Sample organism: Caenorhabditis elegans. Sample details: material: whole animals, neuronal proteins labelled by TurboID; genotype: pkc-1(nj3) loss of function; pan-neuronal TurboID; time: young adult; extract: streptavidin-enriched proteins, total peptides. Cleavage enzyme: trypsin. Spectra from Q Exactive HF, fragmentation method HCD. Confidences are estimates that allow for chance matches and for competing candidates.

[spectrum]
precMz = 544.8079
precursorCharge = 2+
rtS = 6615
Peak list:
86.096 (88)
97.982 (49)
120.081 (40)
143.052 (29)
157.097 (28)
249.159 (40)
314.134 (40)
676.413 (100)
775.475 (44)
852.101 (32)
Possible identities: {"SPEVAIFGIR": "60%", "anything else": "40%"}
Measured neutral mass: 1087.601 Da
Ions assigned: y6 at 676.413 | imm. L/I at 86.096 | y7 at 775.475 | b3 at 314.134 | imm. F at 120.081 | a2 at 157.097